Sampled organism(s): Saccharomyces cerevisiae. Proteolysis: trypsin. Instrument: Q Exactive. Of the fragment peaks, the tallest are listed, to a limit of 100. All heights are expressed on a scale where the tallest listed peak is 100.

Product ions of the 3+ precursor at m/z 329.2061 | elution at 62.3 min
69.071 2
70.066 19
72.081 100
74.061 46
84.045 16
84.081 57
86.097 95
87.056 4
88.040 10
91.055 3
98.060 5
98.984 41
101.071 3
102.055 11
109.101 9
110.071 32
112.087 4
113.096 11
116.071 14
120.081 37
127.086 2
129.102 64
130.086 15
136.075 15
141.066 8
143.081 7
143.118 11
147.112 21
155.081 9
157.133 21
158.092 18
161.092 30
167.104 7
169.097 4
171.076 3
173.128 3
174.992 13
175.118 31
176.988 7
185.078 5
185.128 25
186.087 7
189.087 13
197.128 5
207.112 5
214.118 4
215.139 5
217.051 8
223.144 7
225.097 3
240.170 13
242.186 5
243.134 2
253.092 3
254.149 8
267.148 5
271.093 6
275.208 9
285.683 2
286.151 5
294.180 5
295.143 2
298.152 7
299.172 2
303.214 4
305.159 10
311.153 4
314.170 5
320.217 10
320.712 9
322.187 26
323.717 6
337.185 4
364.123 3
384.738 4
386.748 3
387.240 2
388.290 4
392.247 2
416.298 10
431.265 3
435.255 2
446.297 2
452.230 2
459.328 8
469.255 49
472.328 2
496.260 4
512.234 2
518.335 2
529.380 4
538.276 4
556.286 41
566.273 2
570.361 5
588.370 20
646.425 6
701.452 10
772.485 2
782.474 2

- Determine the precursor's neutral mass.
  Computed: 984.596 Da. Method: (m/z − 1.00728) × 3.

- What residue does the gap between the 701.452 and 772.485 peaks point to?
  Peak-to-peak difference 71.033; matches alanine (A), residue mass 71.037.

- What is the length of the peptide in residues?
  9 residues in total.

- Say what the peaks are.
  147.112 is y1 +K | 74.061 is y1++ | 275.208 is y2 +K | 388.290 is y3 +L | 459.328 is y4 +A | 588.370 is y5 +E | 701.452 is y6 +L | 772.485 is y7 +A | 386.748 is y7++ | 214.118 is b2 +VN | 129.102 is y1-H2O | 130.086 is y1-NH3 | 570.361 is y5-H2O | 285.683 is y5-H2O++ | 435.255 is y8-NH3++ | 267.148 is b3-H2O | 299.172 is internal NAL | 314.170 is internal ALE | 72.081 is imm(V) | 84.045 is imm(E-H2O) | 84.081 is imm(K-NH3) | 86.097 is imm(L/I) | 87.056 is imm(N) | 102.055 is imm(E)

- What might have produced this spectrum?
  VNALEALKK - 0.99

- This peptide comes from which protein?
  Ribosomal RNA-processing protein 1 (RRP1, P35178), residues 19 to 27.

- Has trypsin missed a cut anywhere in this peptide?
  Missed cleavages: 1; C-terminal to K8.